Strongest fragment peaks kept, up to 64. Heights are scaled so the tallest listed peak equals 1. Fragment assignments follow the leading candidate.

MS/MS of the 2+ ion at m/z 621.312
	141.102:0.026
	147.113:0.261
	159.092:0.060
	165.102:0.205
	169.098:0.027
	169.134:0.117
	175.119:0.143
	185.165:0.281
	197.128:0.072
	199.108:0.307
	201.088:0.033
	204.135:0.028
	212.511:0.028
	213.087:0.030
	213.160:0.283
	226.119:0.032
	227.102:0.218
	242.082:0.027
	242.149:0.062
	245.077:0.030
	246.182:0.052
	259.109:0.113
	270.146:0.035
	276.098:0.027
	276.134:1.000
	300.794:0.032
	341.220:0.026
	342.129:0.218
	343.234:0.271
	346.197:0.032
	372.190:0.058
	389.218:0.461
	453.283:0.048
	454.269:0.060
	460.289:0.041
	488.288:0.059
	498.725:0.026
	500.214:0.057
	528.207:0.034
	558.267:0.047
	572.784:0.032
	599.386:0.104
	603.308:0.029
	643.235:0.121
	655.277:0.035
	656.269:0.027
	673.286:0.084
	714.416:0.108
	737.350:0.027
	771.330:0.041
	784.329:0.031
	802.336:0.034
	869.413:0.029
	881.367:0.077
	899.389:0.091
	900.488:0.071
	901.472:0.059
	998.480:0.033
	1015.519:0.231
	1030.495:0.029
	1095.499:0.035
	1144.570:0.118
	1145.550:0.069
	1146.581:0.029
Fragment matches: 147.113 y1, 159.092 imm. W, 199.108 a2, 227.102 b2, 246.182 y2, 342.129 b3, 343.234 y3, 372.190 internal DKQ, 453.283 y4-18, 454.269 y4-17, 498.725 b8(2+), 500.214 a4, 528.207 b4, 558.267 internal WDKQ, 572.784 y9(2+), 599.386 y5, 643.235 b5, 714.416 y6, 771.330 b6, 899.389 b7, 900.488 y7, 1015.519 y8, 1095.499 b9, 1144.570 y9
Possible identities:
  PEDWDKQPVK - very high
Modifications: none | Chemical formula: C56H84N14O18 | Share of listed intensity explained: 41% | Source protein: Protein disulfide-isomerase (P4hb, P04785) | Measured neutral mass: 1240.609 Da | Order not shown by the fragments: none

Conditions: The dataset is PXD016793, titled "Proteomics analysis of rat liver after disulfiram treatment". organism=Rattus norvegicus. Recorded for this sample: strain: Sprague-Dawley; material: liver; treatment: disulfiram; dose: 100 mg/kg body weight; medium: standard diet; time: 12 weeks. The sample was digested using trypsin. How were the spectra acquired? On Q Exactive, using HCD.